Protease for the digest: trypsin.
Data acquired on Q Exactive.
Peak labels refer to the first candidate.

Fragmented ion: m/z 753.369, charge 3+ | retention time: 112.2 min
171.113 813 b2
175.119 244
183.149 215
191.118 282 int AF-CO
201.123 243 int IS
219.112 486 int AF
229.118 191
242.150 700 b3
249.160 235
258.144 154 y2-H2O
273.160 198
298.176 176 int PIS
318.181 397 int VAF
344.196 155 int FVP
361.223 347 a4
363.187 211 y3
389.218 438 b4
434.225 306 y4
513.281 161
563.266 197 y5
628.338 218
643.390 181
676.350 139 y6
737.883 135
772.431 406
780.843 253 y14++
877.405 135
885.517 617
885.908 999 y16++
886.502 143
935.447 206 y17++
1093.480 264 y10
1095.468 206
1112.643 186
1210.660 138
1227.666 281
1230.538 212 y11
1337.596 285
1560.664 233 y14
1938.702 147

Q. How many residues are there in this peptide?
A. Length: 21 residues.

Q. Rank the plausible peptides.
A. AVAFVPISGWHGDNMLEASEK
Probability: 0.99